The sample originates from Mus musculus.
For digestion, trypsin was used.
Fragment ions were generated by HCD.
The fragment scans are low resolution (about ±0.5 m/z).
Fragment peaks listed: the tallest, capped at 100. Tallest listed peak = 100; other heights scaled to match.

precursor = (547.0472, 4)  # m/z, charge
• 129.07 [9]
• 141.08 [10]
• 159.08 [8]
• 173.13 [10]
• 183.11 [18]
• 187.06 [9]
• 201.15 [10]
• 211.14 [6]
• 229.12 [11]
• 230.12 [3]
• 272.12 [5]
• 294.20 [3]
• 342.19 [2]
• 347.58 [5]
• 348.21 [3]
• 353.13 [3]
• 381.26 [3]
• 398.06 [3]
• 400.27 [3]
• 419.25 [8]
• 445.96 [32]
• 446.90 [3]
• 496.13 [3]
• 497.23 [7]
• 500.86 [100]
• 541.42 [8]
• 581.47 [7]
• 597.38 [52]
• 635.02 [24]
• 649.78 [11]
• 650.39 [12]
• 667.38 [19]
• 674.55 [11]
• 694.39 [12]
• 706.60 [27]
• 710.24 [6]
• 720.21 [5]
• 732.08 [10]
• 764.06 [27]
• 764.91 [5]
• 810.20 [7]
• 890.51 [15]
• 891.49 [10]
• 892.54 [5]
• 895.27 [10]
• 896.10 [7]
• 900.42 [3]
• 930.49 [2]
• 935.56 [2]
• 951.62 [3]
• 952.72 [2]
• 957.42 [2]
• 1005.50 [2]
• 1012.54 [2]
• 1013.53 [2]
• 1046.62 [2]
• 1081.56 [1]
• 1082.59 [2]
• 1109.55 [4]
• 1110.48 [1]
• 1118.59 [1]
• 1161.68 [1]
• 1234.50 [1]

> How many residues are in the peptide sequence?
Length: 20 residues.

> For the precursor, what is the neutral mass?
2184.160 Da; that is (m/z − 1.00728) times 4.

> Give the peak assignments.
272.12	y2 +PR
419.25	y3 +F
694.39	y5 +FK
890.51	y7 +PV
445.96	y7 2+
1046.62	y9 +GV
1161.68	y10 +D
581.47	y10 2+
810.20	y14 2+
895.27	y16 2+ +GL
597.38	y16 3+
951.62	y17 2+ +L
635.02	y17 3+
667.38	y18 3+ +P
187.06	b2 +AD
957.42	b18 2+
159.08	a2
891.49	y7 13C

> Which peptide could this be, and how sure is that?
ADPLGLEAEKDGVPVFKFPR, high

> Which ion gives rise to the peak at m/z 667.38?
The identity of the m/z 667.38 peak is y18 3+: the last 18 residues (PLGLEAEKDGVPVFKFPR), charge 3+.

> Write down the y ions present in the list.
y2, y3, y5, y7, y9, y10, y14, y16, y17 and y18.